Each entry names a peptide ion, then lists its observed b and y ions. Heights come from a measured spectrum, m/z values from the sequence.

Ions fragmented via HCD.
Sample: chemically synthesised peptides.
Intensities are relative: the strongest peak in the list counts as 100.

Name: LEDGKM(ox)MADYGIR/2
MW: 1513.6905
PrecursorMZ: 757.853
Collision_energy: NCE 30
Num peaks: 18
175.1190 27 y1
243.1339 30 b2
345.2245 13 y3
358.1609 13 b3
415.1823 7 b4
508.2878 100 y4
550.7650 13 y9^2
579.2758 50 y10^2
623.3148 23 y5
636.7892 63 y11^2
690.3127 10 b6
694.3519 43 y6
701.3105 23 y12^2
825.3923 60 y7
972.4277 63 y8
1007.4172 13 b9
1157.5442 10 y10
1272.5712 20 y11

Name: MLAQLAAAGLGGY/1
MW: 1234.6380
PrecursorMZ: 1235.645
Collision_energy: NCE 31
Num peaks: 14
182.0812 22 y1
245.1318 57 b2
296.1241 22 y3
316.1689 72 b3
409.2082 22 y4
444.2275 100 b4
466.2296 13 y5
537.2667 40 y6
557.3116 87 b5
608.3038 73 y7
628.3487 98 b6
699.3858 77 b7
770.4229 42 b8
827.4444 57 b9

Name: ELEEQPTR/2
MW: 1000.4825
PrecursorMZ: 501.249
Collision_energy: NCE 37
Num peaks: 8
175.1190 30 y1
243.1339 16 b2
276.1666 9 y2
372.1765 2 b3
373.2194 100 y3
501.2780 35 y4
630.3206 43 y5
759.3632 62 y6

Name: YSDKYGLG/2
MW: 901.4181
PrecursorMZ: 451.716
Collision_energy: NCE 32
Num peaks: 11
189.1234 19 y2
246.1448 3 y3
251.1026 21 b2
366.1296 5 b3
409.2082 16 y4
494.2245 55 b4
537.3031 25 y5
652.3301 49 y6
657.2878 3 b5
714.3093 25 b6
739.3621 100 y7

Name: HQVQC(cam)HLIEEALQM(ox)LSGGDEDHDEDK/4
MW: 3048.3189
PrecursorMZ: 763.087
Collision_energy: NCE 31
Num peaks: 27
147.1128 9 y1
262.1397 5 y2
266.1248 5 b2
395.6743 25 b6^2
452.2163 30 b7^2
506.2093 4 y4
508.7584 17 b8^2
530.1967 3 y9^2
558.7075 3 y10^2
573.2797 20 b9^2
578.6081 16 b14^3
602.2234 13 y11^2
637.8010 39 b10^2
643.2682 5 y5
653.2824 4 b5
673.3195 100 b11^2
729.8616 32 b12^2
732.2832 6 y13^2
790.3413 6 b6
793.8908 33 b13^2
867.4085 13 b14^2
1016.5095 6 b8
1017.4156 3 y18^2
1059.3861 5 y9
1116.4076 31 y10
1203.4396 35 y11
1316.5237 15 y12